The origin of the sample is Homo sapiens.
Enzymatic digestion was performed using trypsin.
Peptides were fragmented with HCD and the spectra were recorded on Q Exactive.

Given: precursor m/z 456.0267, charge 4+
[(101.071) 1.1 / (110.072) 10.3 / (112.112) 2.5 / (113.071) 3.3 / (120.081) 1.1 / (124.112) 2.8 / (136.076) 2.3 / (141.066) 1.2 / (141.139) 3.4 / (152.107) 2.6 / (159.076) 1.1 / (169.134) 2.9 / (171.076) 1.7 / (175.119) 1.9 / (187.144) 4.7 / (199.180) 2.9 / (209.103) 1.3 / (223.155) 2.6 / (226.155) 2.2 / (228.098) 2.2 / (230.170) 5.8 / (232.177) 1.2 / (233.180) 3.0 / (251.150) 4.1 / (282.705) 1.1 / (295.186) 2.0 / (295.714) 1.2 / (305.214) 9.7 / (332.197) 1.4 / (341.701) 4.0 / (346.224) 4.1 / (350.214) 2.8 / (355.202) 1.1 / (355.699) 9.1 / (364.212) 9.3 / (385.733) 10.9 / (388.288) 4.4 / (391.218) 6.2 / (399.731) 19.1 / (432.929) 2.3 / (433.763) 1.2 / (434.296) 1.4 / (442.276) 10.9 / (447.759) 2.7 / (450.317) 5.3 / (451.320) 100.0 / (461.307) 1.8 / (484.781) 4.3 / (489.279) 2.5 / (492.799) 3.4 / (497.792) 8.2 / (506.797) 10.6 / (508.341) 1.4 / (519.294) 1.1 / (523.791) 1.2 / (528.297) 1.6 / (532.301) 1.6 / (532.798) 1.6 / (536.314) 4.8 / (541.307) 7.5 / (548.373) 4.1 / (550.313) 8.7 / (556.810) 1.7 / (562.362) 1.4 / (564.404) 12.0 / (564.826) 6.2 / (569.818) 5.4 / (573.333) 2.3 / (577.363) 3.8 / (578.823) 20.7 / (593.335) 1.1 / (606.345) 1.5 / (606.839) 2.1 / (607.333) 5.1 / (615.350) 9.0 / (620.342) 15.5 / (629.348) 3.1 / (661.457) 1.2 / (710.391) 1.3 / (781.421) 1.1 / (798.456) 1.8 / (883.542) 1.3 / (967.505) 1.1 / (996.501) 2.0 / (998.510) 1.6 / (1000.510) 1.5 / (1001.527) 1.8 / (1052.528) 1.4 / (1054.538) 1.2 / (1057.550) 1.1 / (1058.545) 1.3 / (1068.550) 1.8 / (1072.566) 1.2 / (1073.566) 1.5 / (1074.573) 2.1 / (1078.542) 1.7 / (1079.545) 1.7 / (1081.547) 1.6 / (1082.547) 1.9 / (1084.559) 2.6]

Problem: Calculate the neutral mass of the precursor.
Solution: The m/z less the proton mass (1.00728), all multiplied by 4, is 1820.078 Da.

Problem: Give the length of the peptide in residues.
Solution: Peptide length = 11 residues.

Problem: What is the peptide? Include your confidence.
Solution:
1) (+304.21)-REHALTSGTIK(+304.21) | 99%

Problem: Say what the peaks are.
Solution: 451.320: y1, 564.404: y2, 282.705: y2++, 364.212: b3++, 798.456: b4, 399.731: b4++, 506.797: b6++, 550.313: b7++, 578.823: b8++, 629.348: b9++, 434.296: y1-NH3, 573.333: b2-NH3, 710.391: b3-NH3, 355.699: b3-NH3++, 781.421: b4-NH3, 391.218: b4-NH3++, 447.759: b5-NH3++, 497.792: b6-H2O++, 541.307: b7-H2O++, 569.818: b8-H2O++, 620.342: b9-H2O++, 562.362: a2, 141.066: internal GT-H2O, 159.076: internal GT, 209.103: internal HA, 110.072: imm H, 305.214: whole tag